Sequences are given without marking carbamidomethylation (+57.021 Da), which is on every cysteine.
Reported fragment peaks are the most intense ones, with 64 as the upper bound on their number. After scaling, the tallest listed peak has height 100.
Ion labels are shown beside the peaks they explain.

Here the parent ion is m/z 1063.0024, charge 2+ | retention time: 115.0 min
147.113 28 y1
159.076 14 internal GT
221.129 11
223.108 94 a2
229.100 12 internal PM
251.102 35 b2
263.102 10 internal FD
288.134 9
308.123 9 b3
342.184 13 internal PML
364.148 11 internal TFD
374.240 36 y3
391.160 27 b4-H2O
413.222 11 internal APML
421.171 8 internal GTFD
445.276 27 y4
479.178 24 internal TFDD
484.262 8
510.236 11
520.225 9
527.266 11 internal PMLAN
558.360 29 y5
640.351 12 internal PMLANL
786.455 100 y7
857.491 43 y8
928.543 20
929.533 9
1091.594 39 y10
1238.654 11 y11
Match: SYGTFDDTFYAAPMLANLK - 99%
Elemental formula: C98H141N21O30S; Error: +1.3 ppm; Matched intensity: 89%; Cleavages seen: 10 of 18; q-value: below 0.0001; Observed mass: 2123.990 Da; Stretches of unproven order: S1-Y2, T4-T8, Y10-A11, P13-M14, N17-L18

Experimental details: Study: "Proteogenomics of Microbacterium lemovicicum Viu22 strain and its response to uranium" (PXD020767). Source organism: Microbacterium sp. LEw-1055. Sample details: strain: Viu22. The protease used was trypsin. Analysis was carried out on Q Exactive HF.